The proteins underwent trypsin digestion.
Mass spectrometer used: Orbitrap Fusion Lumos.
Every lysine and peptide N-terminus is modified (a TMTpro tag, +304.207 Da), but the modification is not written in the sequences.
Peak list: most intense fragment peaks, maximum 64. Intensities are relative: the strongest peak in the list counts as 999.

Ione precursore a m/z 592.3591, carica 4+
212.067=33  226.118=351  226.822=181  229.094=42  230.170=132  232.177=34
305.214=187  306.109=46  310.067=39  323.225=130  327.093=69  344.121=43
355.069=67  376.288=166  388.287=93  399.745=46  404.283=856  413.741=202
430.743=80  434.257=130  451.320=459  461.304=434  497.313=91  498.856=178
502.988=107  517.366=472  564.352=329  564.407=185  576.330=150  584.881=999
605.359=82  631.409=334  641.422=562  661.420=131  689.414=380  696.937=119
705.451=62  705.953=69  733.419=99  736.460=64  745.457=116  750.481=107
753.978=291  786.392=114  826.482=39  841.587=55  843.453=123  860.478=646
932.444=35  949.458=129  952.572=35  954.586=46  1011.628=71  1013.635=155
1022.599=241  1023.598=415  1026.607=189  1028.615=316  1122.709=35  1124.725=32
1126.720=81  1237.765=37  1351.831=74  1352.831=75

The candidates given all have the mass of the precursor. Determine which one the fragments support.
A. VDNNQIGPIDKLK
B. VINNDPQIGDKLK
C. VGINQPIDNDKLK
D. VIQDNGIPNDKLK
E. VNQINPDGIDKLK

Result: B, VINNDPQIGDKLK. Looking at matched b and y ions, we get 4 for A, 13 for B, 6 for C, 5 for D and 5 for E.

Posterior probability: 99%
Peak labels: 451.320 y1, 564.407 y2, 498.856 y3^2, 584.881 y5^2, 641.422 y6^2, 705.451 y7^2, 753.978 y8^2, 502.988 y8^3, 404.283 b1, 517.366 b2, 631.409 b3, 745.457 b4, 860.478 b5, 696.937 y7-NH3^2, 843.453 b5-NH3, 376.288 a1, 226.118 internal-PQ, 229.094 internal-NN, 344.121 internal-NND, 605.359 internal-GDK, 661.420 internal-DKL, 305.214 whole tag, 705.953 y7^2 isotope